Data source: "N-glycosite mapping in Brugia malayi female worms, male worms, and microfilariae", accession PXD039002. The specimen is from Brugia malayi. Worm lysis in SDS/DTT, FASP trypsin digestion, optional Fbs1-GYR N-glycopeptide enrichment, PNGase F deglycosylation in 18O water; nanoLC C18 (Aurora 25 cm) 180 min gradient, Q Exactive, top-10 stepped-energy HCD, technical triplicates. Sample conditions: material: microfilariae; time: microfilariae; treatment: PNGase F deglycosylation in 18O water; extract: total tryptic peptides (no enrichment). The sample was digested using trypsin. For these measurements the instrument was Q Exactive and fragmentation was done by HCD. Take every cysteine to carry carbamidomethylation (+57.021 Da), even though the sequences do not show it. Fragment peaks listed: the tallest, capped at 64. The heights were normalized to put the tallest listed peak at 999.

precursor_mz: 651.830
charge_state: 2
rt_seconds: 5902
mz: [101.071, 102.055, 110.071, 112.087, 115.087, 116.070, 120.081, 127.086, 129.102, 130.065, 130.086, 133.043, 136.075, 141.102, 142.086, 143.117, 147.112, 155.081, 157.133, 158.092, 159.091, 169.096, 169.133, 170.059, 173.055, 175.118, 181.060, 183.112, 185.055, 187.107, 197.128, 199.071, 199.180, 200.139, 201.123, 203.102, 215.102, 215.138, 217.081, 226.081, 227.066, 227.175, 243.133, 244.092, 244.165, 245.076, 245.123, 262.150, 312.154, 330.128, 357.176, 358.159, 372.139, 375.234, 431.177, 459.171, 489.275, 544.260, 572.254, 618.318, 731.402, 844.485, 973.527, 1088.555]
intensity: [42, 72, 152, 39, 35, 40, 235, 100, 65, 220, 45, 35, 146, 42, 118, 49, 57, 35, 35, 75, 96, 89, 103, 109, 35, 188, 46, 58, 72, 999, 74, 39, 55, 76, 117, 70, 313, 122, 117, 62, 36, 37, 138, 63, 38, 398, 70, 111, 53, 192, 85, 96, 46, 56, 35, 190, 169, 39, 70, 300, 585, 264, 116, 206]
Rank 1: DVDEILENLSR
Probability correct: 99%
Competing matches: none found
Mods: none; Formula: C54H91N15O22; Share of listed intensity explained: 70%; Backbone bonds with an ion: 9 of 10; Source protein: Bm3805 (bma-wbp-11, A0A0K0JBW7); Organism: Brugia malayi
Peak labels: 175.118 (y1) | 262.150 (y2) | 375.234 (y3) | 489.275 (y4) | 618.318 (y5) | 731.402 (y6) | 844.485 (y7) | 973.527 (y8) | 1088.555 (y9) | 215.102 (b2) | 330.128 (b3) | 459.171 (b4) | 572.254 (b5) | 158.092 (y1-NH3) | 245.123 (y2-NH3) | 187.107 (a2) | 431.177 (a4) | 544.260 (a5) | 183.112 (LS-H2O internal) | 199.180 (IL-CO internal) | 201.123 (LS internal) | 215.138 (EI-CO internal) | 217.081 (DE-CO internal) | 226.081 (EN-H2O internal) | 227.066 (DE-H2O internal) | 227.175 (IL internal) | 243.133 (EI internal) | 244.092 (EN internal) | 245.076 (DE internal) | 357.176 (LEN internal) | 358.159 (DEI internal) | 102.055 (E immonium) | 112.087 (R-NH3 immonium)